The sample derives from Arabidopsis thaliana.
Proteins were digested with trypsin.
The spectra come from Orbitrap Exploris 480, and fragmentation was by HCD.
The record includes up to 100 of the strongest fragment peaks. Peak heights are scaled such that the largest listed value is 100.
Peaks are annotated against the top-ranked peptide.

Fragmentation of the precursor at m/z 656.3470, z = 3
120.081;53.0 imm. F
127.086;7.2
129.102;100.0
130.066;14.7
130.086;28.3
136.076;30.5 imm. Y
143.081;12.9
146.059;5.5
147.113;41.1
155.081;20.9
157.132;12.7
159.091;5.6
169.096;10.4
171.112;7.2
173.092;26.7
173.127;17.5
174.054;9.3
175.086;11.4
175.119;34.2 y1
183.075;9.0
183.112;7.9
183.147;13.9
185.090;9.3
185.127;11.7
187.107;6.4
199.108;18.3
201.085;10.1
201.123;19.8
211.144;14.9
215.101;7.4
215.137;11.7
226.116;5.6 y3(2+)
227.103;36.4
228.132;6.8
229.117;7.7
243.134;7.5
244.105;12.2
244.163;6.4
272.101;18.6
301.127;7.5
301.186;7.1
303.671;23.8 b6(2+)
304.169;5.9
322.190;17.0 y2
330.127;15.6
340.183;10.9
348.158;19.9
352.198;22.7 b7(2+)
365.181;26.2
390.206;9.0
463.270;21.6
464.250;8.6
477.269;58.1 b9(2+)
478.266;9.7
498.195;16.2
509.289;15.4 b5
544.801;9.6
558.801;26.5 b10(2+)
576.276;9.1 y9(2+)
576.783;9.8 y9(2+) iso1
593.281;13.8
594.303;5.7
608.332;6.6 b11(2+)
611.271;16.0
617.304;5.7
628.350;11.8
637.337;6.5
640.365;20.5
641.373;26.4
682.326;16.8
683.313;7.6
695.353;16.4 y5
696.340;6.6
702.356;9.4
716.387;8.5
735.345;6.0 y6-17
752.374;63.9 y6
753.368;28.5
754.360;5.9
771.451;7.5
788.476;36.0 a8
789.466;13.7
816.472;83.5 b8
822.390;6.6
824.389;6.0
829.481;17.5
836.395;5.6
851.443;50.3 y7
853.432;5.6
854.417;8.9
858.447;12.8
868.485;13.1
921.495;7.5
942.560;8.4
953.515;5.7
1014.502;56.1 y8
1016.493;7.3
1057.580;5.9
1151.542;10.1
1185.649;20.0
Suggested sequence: RPPTGPPLHYVGPFEFR (99%)
Modified residues: none; Molecular formula: C94H135N25O22; Mass error: -1.1 ppm; Bond coverage: 11 of 16; Observed mass: 1966.019 Da